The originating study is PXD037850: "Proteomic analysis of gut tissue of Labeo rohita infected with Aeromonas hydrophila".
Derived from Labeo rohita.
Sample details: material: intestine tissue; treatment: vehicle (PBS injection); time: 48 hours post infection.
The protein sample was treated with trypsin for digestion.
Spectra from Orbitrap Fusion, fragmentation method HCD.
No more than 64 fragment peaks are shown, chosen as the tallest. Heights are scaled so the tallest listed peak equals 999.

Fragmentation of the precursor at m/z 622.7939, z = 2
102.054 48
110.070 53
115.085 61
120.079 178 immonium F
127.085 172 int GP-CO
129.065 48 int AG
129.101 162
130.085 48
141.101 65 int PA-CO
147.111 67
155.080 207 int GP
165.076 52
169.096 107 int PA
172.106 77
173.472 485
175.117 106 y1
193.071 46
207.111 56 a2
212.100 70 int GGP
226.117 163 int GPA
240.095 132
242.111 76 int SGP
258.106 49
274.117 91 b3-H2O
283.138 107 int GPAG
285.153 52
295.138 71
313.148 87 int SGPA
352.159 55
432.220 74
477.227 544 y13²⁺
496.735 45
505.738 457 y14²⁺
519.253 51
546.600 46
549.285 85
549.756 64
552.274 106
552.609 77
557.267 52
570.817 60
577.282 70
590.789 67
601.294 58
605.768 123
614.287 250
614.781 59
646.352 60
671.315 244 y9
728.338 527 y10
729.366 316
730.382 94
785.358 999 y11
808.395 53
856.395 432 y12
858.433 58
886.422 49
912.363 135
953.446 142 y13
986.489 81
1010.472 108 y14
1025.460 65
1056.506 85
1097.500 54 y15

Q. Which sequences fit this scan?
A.
1. FSGPAGGGGGGGGGPR (prob. 99%)

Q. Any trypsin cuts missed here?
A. No, none.

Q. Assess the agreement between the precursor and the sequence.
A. Referenced to the computed m/z of 622.7920, the error is +3.1 ppm.